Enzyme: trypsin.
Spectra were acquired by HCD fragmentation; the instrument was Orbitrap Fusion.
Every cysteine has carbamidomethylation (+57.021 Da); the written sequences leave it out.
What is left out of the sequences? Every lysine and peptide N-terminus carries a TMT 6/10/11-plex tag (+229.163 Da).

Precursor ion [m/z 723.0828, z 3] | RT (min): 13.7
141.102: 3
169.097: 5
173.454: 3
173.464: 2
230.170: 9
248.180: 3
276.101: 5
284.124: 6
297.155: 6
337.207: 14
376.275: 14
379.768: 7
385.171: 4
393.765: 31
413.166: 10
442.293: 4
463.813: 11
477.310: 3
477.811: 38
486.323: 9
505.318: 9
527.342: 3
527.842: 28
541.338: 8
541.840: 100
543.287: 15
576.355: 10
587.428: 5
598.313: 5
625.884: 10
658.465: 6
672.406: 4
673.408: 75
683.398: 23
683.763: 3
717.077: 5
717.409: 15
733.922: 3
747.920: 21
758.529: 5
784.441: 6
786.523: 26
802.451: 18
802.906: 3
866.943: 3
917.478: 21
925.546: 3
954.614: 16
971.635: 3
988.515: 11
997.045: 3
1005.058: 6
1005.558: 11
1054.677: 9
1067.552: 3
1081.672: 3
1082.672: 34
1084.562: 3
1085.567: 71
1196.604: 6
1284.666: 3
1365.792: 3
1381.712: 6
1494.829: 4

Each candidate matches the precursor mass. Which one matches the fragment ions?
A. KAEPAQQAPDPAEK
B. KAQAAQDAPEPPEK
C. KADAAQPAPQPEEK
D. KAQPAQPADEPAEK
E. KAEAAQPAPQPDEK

The answer is D, KAQPAQPADEPAEK.

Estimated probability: 0.99
Fragment assignments: y1 = 376.28; y2 = 505.32; y3 = 576.36; y4 = 673.41; y4++ = 337.21; y5 = 802.45; y6 = 917.48; y7 = 988.52; y8 = 1085.57; y8++ = 543.29; y10 = 1284.67; y11 = 1381.71; b1 = 587.43; b2 = 658.47; b3 = 786.52; b3++ = 393.77; b4++ = 442.29; b5 = 954.61; b5++ = 477.81; b6 = 1082.67; b6++ = 541.84; b8++ = 625.88; b9 = 1365.79; b9++ = 683.40; b10 = 1494.83; b10++ = 747.92; y5-H2O = 784.44; y8-H2O = 1067.55; y9-NH3 = 1196.60; y9-H2O++ = 598.31; a3 = 758.53; a6 = 1054.68; p-H2O+++ = 717.08; p-NH3+++ = 717.41; internal-PA-CO = 141.10; internal-PA = 169.10; internal-PAD = 284.12; internal-AQP = 297.16; internal-PADE = 413.17; intact tag = 230.17